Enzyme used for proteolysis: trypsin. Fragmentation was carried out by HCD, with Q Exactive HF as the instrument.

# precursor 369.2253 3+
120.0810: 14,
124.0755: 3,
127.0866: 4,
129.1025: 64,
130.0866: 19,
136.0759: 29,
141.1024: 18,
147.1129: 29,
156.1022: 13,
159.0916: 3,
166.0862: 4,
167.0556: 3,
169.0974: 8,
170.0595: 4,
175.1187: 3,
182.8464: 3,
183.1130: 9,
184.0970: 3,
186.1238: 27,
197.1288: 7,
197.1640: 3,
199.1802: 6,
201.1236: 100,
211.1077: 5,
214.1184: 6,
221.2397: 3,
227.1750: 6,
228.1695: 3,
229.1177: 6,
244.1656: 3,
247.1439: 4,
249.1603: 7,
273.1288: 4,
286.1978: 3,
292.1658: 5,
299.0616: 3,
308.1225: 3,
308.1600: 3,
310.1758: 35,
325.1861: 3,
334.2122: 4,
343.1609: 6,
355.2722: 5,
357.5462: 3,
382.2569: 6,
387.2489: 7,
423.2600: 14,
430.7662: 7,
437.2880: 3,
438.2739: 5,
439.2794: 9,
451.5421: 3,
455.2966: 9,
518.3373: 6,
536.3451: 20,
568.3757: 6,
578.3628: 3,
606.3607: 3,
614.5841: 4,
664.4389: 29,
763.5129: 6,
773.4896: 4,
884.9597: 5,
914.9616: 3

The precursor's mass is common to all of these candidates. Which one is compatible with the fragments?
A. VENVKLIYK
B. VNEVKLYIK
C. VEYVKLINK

A, that is, VENVKLIYK. Matched fragment ions of the b and y series: 10 for A, 8 for B and 6 for C.

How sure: firm, 99%
Ions assigned: 129.1025 y1-H2O; 130.0866 y1-NH3; 136.0759 imm Y; 147.1129 y1; 186.1238 internal NV-CO; 199.1802 internal LI-CO; 201.1236 a2; 211.1077 b2-H2O; 214.1184 internal NV; 227.1750 internal LI; 228.1695 internal VK; 229.1177 b2; 292.1658 y2-H2O; 310.1758 y2; 343.1609 b3; 355.2722 internal KLI; 382.2569 y6²⁺; 423.2600 y3; 430.7662 y7-NH3²⁺; 439.2794 y7²⁺; 455.2966 internal NVKL; 518.3373 y4-H2O; 536.3451 y4; 664.4389 y5; 763.5129 y6